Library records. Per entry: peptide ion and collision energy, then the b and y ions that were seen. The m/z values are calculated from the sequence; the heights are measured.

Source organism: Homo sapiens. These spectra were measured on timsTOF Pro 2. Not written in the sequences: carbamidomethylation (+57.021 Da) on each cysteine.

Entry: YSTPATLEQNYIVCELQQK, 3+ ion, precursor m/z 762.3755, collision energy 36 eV
509.273 94 y8 2+
516.314 61 y4
520.240 35 b5
621.288 65 b6
645.357 72 y5
734.372 44 b7
805.387 100 y6
863.415 44 b8
904.456 43 y7
967.488 62 y16 2+
991.473 43 b9
1017.540 47 y8
1105.516 73 b10
1180.603 43 y9

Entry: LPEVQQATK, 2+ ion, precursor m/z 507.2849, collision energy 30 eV
248.160 49 y2
319.198 30 y3
340.187 39 b3
439.255 40 b4
447.256 46 y4
567.314 38 b5
575.315 45 y5
674.383 89 y6
695.372 24 b6
766.409 37 b7
803.426 48 y7
867.457 30 b8
900.479 100 y8

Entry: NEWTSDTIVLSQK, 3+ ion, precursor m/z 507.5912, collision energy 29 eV
244.093 57 b2
275.171 100 y2
362.203 65 y3
475.287 72 y4
574.356 87 y5
947.411 71 b8
1046.479 12 b9
1159.563 29 b10

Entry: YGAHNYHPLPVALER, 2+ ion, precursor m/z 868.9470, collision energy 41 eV
304.162 19 y2
429.188 85 b4
543.231 100 b5
684.404 53 y6
706.294 59 b6
843.353 51 b7
894.541 92 y8
1031.600 61 y9
1053.490 51 b9

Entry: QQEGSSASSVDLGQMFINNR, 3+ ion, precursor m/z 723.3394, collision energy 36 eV
289.162 26 y2
397.703 33 y6 2+
403.205 34 y3
443.188 50 b4
516.289 100 y4
604.298 33 y10 2+
617.253 50 b6
663.357 84 y5
688.290 40 b7
740.864 24 y13 2+
775.322 47 b8
794.398 53 y6
862.354 31 b9
922.456 46 y7
956.447 17 y18 2+
961.422 11 b10
979.478 32 y8
1076.449 24 b11
1092.562 38 y9
1189.533 12 b12
1207.589 19 y10
1393.689 14 y12

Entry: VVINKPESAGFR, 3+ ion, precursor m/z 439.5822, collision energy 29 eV
379.209 2 y3
446.238 40 y8 2+
450.246 24 y4
503.259 19 y9 2+
537.278 28 y5
559.801 31 y10 2+
651.419 17 b6
666.321 14 y6
763.373 100 y7
891.468 22 y8
1005.511 23 y9
1118.595 16 y10

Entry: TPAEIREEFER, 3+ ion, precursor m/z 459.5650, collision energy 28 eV
226.119 10 y3 2+
270.145 50 b3
451.230 28 y3
489.754 60 y7 2+
554.275 30 y8 2+
580.273 35 y4
589.794 85 y9 2+
638.320 100 y10 2+
709.315 43 y5
797.415 19 b7

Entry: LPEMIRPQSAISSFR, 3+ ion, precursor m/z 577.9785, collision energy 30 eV
340.187 44 b3
471.227 39 b4
496.251 51 y4
574.812 42 y10 2+
609.336 16 y5
631.354 76 y11 2+
680.373 36 y6
696.874 45 y12 2+
761.396 100 y13 2+
767.405 45 y7
809.922 43 y14 2+
992.516 37 y9

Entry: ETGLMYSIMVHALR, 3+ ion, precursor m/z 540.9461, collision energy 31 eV
359.240 75 y3
420.250 100 y7 2+
463.766 75 y8 2+
496.299 78 y4
545.297 57 y9 2+
595.367 33 y5
610.818 81 y10 2+
695.870 24 y12 2+
726.408 95 y6
839.492 39 y7
926.524 87 y8
1089.587 46 y9
1220.628 31 y10

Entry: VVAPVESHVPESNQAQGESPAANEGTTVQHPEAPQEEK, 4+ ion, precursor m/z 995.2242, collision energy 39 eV
199.144 71 b2
466.302 36 b5
595.345 22 b6
630.309 49 y5
646.318 71 y11 2+
701.346 53 y6
737.370 49 b14 2+
772.889 80 b15 2+
819.436 57 b8
836.918 64 b16 2+
865.429 61 b17 2+
918.504 56 b9
927.442 62 y8
929.950 52 b18 2+
968.456 57 y18 2+
973.466 94 b19 2+
1016.982 62 y19 2+
1060.498 100 y20 2+
1064.501 48 y9
1125.019 62 y21 2+
1144.600 56 b11
1153.530 56 y22 2+
1217.559 43 y23 2+
1231.632 27 b12
1253.078 54 y24 2+

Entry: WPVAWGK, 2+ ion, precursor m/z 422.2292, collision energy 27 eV
284.139 92 b2
390.214 74 y3
454.245 94 b4
461.251 100 y4
560.319 59 y5
657.372 86 y6

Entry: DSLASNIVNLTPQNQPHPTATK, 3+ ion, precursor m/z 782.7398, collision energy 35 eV
248.160 32 y2
316.150 76 b3
387.187 40 b4
440.238 29 y8 2+
474.219 57 b5
497.259 23 y9 2+
517.298 23 y5
561.289 24 y10 2+
588.262 19 b6
609.815 85 y11 2+
660.339 99 y12 2+
701.346 78 b7
716.881 22 y13 2+
751.410 18 y7
773.902 66 y14 2+
800.415 16 b8
823.436 45 y15 2+
879.468 9 y8
879.979 58 y16 2+
914.458 8 b9
915.461 9 b17 2+
937.000 39 y17 2+
980.516 100 y18 2+
993.511 14 y9
1016.035 30 y19 2+
1027.542 19 b10
1072.577 14 y20 2+
1121.570 16 y10
1128.589 19 b11
1218.623 8 y11
1319.670 25 y12
1353.701 11 b13